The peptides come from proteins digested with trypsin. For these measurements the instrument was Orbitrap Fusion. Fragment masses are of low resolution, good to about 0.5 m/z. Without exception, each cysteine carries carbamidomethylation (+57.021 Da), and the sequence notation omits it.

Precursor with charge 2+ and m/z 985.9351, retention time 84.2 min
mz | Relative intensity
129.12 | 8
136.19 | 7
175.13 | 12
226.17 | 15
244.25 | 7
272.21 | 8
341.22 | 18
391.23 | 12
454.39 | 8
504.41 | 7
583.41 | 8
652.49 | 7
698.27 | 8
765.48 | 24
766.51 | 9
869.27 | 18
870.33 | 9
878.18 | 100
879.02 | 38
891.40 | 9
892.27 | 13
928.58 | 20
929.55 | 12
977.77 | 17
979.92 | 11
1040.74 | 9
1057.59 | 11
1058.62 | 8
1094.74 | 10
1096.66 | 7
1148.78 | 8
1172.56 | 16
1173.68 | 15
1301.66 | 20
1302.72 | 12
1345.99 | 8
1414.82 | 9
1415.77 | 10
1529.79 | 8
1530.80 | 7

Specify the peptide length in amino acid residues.
Peptide length = 17 residues.

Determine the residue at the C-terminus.
It is arginine (R).

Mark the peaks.
175.13 y1 +R; 391.23 y3 +SE; 504.41 y4 +L; 765.48 y7 +GGF; 928.58 y8 +Y; 1057.59 y9 +E; 1172.56 y10 +D; 1301.66 y11 +E; 1414.82 y12 +L; 1529.79 y13 +D; 878.18 y15²⁺ +PQ; 652.49 b6-H2O; 977.77 prec-NH3²⁺; 136.19 Y immonium; 766.51 y7 13C; 929.55 y8 13C; 1058.62 y9 13C; 1173.68 y10 13C; 1302.72 y11 13C; 1530.80 y13 13C

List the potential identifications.
DTPQDLEDEYGGFLSER (very high)

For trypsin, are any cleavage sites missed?
No site was missed.

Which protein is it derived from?
Beta-glucosidase 23 (BGLU23, Q9SR37), residues 159 to 175 (shared; other genes: 2).

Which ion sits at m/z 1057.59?
Ion y9 is the peak at m/z 1057.59: the last 9 residues (EYGGFLSER), charge 1+.

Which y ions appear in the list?
y1, y3, y4, y7, y8, y9, y10, y11, y12, y13 and y15.